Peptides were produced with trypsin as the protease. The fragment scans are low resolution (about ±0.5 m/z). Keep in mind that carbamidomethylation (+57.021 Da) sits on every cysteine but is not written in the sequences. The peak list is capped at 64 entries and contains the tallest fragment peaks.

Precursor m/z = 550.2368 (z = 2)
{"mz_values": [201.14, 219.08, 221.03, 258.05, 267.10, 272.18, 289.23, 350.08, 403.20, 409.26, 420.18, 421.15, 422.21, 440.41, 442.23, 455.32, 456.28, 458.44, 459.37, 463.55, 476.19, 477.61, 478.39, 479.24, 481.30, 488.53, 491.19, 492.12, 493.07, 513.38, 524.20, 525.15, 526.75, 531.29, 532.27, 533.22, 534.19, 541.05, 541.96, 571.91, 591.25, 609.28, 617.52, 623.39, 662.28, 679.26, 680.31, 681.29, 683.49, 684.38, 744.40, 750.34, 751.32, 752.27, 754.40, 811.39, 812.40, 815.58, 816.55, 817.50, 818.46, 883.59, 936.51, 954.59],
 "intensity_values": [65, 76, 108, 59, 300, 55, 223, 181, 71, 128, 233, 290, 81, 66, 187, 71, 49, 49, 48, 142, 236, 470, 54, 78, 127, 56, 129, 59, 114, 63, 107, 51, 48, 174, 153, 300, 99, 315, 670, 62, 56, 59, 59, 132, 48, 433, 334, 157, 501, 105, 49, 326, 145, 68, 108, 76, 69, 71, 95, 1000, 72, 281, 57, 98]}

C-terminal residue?
Arginine, symbol R.

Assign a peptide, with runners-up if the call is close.
YGEAMGAMGGR, very strong

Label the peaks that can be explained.
221.03: b2, 272.18: y3-NH3, 289.23: y3, 350.08: b3, 420.18: y4, 421.15: b4, 422.21: b4 iso1, 491.19: y5, 524.20: a5, 531.29: y6-NH3, 541.05: parent-H2O++, 591.25: b6-H2O, 609.28: b6, 679.26: y7, 750.34: y8, 751.32: y8 iso1, 811.39: b8, 936.51: y10

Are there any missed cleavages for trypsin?
None were missed.

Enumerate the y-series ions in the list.
y3, y4, y5, y7, y8 and y10.

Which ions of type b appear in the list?
b2, b3, b4, b6 and b8.

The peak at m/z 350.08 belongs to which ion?
For m/z 350.08, the assignment is b3: the first 3 residues (YGE), charge 1+.